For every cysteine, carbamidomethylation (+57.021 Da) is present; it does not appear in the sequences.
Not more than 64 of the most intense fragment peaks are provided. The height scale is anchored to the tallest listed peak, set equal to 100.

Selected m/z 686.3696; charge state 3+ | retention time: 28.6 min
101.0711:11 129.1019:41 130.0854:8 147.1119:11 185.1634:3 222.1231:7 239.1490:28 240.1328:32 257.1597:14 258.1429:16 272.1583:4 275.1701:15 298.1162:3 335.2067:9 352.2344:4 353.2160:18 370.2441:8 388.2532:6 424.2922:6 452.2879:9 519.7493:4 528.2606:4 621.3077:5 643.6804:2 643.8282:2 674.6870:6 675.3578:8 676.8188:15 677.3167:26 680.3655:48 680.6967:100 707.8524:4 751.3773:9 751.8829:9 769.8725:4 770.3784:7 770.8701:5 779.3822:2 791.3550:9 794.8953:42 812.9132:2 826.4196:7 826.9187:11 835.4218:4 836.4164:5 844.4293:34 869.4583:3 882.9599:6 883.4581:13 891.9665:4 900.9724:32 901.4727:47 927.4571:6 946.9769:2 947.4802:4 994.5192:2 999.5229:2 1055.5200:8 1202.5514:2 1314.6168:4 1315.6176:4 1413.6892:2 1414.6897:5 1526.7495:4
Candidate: QKLVSSQEQDREQLIQK
Confidence: 99%
Modified residues: none
Chemical formula: C86H149N27O31
Calculated monoisotopic mass: 2056.0913 Da
Mass error: -2.1 ppm
Bond coverage: 8 of 16
Protein: RB1-inducible coiled-coil protein 1 (RB1CC1, Q8TDY2)
Location: 1217-1233
Organism: Homo sapiens
Measured neutral mass: 2056.087 Da
Annotated peaks:
101.0711 11 a1
129.1019 41 y1-H2O
130.0854 8 y1-NH3
147.1119 11 y1
185.1634 3 n/a
222.1231 7 n/a
239.1490 28 b2-H2O
240.1328 32 b2-NH3
257.1597 14 b2
258.1429 16 y2-NH3
272.1583 4 n/a
275.1701 15 y2
298.1162 3 n/a
335.2067 9 n/a
352.2344 4 b3-H2O
353.2160 18 b3-NH3
370.2441 8 b3
388.2532 6 y3
424.2922 6 n/a
452.2879 9 b4-NH3
519.7493 4 n/a
528.2606 4 n/a
621.3077 5 n/a
643.6804 2 y16+++
643.8282 2 n/a
674.6870 6 n/a
675.3578 8 n/a
676.8188 15 n/a
677.3167 26 n/a
680.3655 48 precursor-H2O+++
680.6967 100 precursor-NH3+++
707.8524 4 n/a
751.3773 9 y12++
751.8829 9 y12++ M+1
769.8725 4 b13-H2O++
770.3784 7 b13-H2O++ M+1
770.8701 5 n/a
779.3822 2 n/a
791.3550 9 n/a
794.8953 42 y13++
812.9132 2 n/a
826.4196 7 b14-H2O++
826.9187 11 b14-NH3++
835.4218 4 b14++
836.4164 5 n/a
844.4293 34 y14++
869.4583 3 n/a
882.9599 6 b15-H2O++
883.4581 13 n/a
891.9665 4 b15++
900.9724 32 y15++
901.4727 47 y15++ M+1
927.4571 6 n/a
946.9769 2 n/a
947.4802 4 b16-NH3++
994.5192 2 n/a
999.5229 2 n/a
1055.5200 8 n/a
1202.5514 2 n/a
1314.6168 4 n/a
1315.6176 4 n/a
1413.6892 2 n/a
1414.6897 5 n/a
1526.7495 4 n/a

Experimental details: In terms of species, the sample is from Homo sapiens. Conditions of this sample: extract: whole proteome; method: triplex SILAC (light/medium/heavy), basic reversed-phase fractionation, Q Exactive; silac mix: light lenalidomide 1 uM, medium lenalidomide 10 uM, heavy DMSO; fraction: 14. The digesting enzyme was trypsin. Frag. method: HCD.